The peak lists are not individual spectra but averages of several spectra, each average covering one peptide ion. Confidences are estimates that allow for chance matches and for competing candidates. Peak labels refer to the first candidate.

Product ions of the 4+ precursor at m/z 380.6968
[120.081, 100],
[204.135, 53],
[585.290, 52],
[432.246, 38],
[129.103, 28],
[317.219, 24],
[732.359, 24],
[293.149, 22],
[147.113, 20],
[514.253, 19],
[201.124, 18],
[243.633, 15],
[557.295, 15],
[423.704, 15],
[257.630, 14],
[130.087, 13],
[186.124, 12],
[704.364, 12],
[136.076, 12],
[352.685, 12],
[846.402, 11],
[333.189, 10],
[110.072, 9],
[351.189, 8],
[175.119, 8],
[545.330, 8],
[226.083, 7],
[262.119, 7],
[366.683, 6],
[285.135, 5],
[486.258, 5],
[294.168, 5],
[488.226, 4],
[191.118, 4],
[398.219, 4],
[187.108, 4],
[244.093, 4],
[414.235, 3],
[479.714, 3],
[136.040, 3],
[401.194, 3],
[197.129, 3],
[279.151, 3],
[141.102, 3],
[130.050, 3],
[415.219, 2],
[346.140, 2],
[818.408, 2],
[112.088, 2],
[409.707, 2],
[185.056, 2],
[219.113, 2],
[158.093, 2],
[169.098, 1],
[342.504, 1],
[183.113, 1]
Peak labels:
mz,ion
147.113,y1
204.135,y2
317.219,y3
432.246,y4
545.330,y5
294.168,b2
351.189,b3
514.253,b4
257.630,b4^2
585.290,b5
293.149,b5^2
732.359,b6
366.683,b6^2
846.402,b7
423.704,b7^2
488.226,b8^2
129.103,y1-H2O
130.087,y1-NH3
186.124,y2-H2O
187.108,y2-NH3
414.235,y4-H2O
415.219,y4-NH3
479.714,b8-NH3^2
486.258,a4
557.295,a5
704.364,a6
818.408,a7
191.118,int(AF-CO)
219.113,int(AF)
226.083,int(NE-H2O)
244.093,int(NE)
262.119,int(FN)
110.072,Imm-H
112.088,Imm-R-NH3
120.081,Imm-F
136.076,Imm-Y
Rank 1: RHGYAFNELDLGK
Conf.: 99%
Chemical formula: C68H102N20O20
Matched intensity: 85%
Bond coverage: 11 of 12

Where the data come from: Sample source (organism): Escherichia coli. Fragmentation by HCD.